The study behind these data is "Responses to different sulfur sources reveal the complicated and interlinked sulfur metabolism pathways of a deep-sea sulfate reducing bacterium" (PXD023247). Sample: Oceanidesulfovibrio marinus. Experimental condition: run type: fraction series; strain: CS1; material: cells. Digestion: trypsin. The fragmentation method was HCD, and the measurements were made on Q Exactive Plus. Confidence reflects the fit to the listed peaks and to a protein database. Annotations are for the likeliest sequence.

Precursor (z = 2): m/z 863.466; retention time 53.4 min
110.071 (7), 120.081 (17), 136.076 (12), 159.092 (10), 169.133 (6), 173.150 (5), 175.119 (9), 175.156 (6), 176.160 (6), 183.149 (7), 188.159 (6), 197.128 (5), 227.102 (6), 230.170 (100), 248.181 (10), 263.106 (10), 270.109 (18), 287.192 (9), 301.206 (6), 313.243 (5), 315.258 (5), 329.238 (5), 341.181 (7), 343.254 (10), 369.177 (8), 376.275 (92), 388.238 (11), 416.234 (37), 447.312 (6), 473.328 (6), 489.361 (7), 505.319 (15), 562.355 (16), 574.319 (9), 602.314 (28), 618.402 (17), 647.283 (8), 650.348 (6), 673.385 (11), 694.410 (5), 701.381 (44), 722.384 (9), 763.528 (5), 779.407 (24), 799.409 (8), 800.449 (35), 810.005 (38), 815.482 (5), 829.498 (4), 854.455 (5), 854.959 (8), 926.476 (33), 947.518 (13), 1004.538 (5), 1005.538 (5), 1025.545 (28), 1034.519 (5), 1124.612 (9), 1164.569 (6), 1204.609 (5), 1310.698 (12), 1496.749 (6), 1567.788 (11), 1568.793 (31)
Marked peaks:
376.275	y1
562.355	y2
722.384	y3
779.407	y4
926.476	y5
1025.545	y6
1124.612	y7
1310.698	y8
287.192	b1
416.234	b2
602.314	b3
701.381	b4
800.449	b5
947.518	b6
1004.538	b7
1164.569	b8
388.238	a2
574.319	a3
673.385	a4
854.455	parent-H2O^2
120.081	immonium F
159.092	immonium W
230.170	cleaved tag
854.959	parent-H2O^2+i
1005.538	b7+i
Candidate: (tmt)-GEWVVFGC(cam)WK(tmt) (high)
Bonds covered: 9 of 9
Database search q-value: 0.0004
Precursor neutral mass: 1724.917 Da
Residues whose order the peaks leave open: none